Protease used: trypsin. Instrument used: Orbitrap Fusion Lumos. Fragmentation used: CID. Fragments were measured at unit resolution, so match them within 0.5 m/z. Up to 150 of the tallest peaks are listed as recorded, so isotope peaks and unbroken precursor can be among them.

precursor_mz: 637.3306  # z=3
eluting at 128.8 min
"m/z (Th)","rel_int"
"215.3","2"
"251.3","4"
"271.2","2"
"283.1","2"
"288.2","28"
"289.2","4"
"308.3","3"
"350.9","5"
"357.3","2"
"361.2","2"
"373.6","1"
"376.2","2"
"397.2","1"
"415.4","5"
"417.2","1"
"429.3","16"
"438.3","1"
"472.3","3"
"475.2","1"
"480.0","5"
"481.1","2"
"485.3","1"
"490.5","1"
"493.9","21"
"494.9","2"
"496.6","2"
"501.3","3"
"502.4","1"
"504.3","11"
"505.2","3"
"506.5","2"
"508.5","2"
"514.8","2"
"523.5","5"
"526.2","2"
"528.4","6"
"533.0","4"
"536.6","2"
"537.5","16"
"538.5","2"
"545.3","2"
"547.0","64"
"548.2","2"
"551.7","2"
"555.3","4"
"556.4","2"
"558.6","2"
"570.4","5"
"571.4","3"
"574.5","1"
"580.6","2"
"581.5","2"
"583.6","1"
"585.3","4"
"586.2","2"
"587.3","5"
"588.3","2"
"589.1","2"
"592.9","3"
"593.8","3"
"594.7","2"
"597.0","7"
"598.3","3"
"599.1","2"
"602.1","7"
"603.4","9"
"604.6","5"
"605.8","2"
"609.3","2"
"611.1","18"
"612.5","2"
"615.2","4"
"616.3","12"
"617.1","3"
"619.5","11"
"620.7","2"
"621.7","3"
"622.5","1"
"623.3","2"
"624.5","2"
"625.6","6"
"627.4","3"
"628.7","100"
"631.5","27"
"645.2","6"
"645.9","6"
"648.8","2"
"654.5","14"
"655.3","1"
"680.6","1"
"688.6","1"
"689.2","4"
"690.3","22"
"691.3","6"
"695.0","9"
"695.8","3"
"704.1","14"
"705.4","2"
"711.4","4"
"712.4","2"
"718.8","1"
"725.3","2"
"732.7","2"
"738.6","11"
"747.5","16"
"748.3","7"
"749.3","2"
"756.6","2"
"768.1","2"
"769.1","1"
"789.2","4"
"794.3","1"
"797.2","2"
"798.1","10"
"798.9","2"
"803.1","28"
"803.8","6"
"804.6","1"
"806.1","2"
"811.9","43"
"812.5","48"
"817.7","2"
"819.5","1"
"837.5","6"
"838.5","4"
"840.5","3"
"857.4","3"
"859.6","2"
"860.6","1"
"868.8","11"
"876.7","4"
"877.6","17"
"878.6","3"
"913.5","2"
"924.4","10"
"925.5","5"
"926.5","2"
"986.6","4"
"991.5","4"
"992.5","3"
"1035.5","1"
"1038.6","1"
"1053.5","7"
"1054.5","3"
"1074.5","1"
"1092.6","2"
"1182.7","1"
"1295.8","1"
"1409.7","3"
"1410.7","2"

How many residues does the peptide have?
The peptide is 14 residues long.

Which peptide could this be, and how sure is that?
(tmt)-RDNLEESFSVSELR (secure)

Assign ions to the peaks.
271.2 y2-NH3; 288.2 y2; 429.3 b5++; 493.9 b6++; 501.3 b2; 504.3 y4; 505.2 y4 isotope; 537.5 b7++; 585.3 y5-H2O; 586.2 y5-H2O isotope; 598.3 b3-NH3; 599.1 b3-NH3 isotope; 603.4 y5; 611.1 b8++; 631.5 p-H2O+++; 654.5 b9++; 690.3 y6; 691.3 y6 isotope; 695.0 b10-H2O++; 704.1 b10++; 738.6 b11-H2O++; 747.5 b11++; 803.1 b12-H2O++; 811.9 b12++; 837.5 y7; 838.5 y7 isotope; 840.5 b5-NH3; 868.8 b13++; 924.4 y8; 925.5 y8 isotope; 986.6 b6; 1053.5 y9; 1054.5 y9 isotope; 1409.7 y12; 1410.7 y12 isotope

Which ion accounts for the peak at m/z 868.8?
m/z 868.8 = b13++; the first 13 residues (RDNLEESFSVSEL), charge 2+.

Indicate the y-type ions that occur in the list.
y2, y4, y5, y6, y7, y8, y9 and y12.

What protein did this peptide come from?
Endoribonuclease LACTB2 (Lactb2, Q561R9), residues 229 to 242.